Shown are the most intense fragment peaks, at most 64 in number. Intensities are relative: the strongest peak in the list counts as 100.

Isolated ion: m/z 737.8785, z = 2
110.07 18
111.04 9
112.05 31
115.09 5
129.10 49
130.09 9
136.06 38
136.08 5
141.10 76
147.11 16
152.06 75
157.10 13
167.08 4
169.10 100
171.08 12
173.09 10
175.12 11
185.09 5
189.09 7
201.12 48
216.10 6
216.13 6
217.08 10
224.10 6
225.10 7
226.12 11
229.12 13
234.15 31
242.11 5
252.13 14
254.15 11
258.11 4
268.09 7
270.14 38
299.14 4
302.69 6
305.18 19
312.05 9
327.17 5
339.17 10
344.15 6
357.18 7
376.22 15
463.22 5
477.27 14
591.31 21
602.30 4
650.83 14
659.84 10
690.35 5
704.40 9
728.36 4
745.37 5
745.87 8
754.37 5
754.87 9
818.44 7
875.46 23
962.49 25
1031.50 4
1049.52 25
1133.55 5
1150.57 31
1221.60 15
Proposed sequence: GVPATSSGNLNTAASK
Assignment confidence: 99%
Close rivals: -
Modified residues: none
Molecular formula: C60H103N19O24
Precursor mass error: +0.1 ppm
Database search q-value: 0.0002
Source protein: Cytochrome b-c1 complex subunit 2, mitochondrial (ucr-1, O60044)
Position in protein: 239-254
Taxon: Neurospora crassa
Order taken from the database: G1-V2
Matched peaks:
129.10  a2
130.09  y1-NH3
147.11  y1
157.10  b2
216.13  y2-H2O
234.15  y2
252.13  int. PAT-H2O
254.15  b3
270.14  int. PAT
305.18  y3
357.18  int. PATS
376.22  y4
477.27  y5
591.31  y6
602.30  y13-H2O²⁺
650.83  y14-H2O²⁺
659.84  y14²⁺
704.40  y7
818.44  y8
875.46  y9
962.49  y10
1031.50  y11-H2O
1049.52  y11
1133.55  y12-NH3
1150.57  y12
1221.60  y13

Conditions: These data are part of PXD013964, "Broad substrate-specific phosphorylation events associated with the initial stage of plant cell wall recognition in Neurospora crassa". This one is from Neurospora crassa. The sample: strain: FGSC 2489; genotype: wild type; medium: Vogel's salts, pre-grown on 2% sucrose; treatment: glucomannodextrins; dose: 2 mM; time: 2 minute; extract: IMAC phosphopeptide enrichment. Enzyme used for proteolysis: trypsin. The instrument used was Q Exactive.